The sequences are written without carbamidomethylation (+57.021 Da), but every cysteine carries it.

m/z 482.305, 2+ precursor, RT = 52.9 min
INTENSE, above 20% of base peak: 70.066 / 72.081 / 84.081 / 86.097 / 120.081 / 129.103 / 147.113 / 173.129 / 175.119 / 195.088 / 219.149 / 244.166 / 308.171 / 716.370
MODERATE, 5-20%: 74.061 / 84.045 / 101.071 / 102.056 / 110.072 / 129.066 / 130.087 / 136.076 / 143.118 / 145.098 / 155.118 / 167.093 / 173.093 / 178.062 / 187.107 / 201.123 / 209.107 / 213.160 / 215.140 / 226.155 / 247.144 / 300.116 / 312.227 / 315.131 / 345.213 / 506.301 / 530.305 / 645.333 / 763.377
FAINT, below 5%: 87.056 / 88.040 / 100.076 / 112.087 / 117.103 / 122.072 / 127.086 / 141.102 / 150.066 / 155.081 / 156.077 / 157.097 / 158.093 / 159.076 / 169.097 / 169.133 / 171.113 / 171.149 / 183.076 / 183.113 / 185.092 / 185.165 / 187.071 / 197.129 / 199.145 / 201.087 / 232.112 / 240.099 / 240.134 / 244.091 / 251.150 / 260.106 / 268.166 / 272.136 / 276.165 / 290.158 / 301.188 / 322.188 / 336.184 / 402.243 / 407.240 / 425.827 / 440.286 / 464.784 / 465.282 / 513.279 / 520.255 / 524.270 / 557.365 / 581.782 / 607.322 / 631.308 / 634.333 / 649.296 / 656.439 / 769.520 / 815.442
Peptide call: GHLVVLTPK (0.99)
Modifications: none
Formula: C45H78N12O11
Matched intensity: 39%
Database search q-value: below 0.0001
Protein's organism: Caenorhabditis elegans
Fragment matches: 147.113 -> y1, 244.166 -> y2, 345.213 -> y3, 557.365 -> y5, 656.439 -> y6, 769.520 -> y7, 195.088 -> b2, 308.171 -> b3, 407.240 -> b4, 129.103 -> y1-H2O, 130.087 -> y1-NH3, 226.155 -> y2-H2O, 440.286 -> y4-H2O, 290.158 -> b3-H2O, 167.093 -> a2, 312.227 -> internal-LVV, 70.066 -> imm. P, 72.081 -> imm. V, 74.061 -> imm. T, 84.081 -> imm. K-NH3, 86.097 -> imm. L/I, 110.072 -> imm. H
Further peaks fit a co-eluting peptide: FVADQLNR, 2+, precursor 481.76. Ions: 175.119 -> y1, 247.144 -> b2, 402.243 -> y3, 530.305 -> y4, 645.333 -> y5, 716.370 -> y6, 815.442 -> y7

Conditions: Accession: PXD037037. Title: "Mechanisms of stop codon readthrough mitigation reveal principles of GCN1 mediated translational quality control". Species listed for the study: Caenorhabditis elegans and Homo sapiens. The proteins were cleaved with trypsin. Instrument: Q Exactive HF; fragmentation: HCD.